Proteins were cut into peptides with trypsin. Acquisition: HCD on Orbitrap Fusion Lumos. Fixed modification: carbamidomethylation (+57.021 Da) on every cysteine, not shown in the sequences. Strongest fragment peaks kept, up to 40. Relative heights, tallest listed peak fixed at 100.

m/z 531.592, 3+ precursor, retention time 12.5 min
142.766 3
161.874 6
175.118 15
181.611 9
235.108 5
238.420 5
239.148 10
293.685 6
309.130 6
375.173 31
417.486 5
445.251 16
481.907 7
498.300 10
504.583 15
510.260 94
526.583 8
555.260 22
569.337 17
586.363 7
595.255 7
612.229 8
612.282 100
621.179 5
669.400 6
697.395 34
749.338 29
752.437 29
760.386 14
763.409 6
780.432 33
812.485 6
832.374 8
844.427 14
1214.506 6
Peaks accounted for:
175.118,y1 +R
555.260,y5
612.282,y6 +G
749.338,y7 +H
375.173,y7++
498.300,b4
569.337,b5 +A
697.395,b6 +Q
844.427,b7 +M(+15.99)
595.255,y6-NH3
832.374,y8-CH4SO
239.148,b2-NH3
780.432,b7-CH4SO
669.400,a6
510.260,precursor-CH4SO+++
309.130,int(HGGG)
Interpretation: VRIEAQM(+15.99)HGGGHER
Posterior probability: 0.99
Modified residues: oxidation on M7; Chemical formula: C64H105N25O21S; Theoretical neutral mass: 1591.7638 Da; Matched intensity: 72%; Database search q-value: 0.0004; Measured neutral mass: 1591.754 Da; Residues whose order the peaks leave open: V1-E4, G10-E13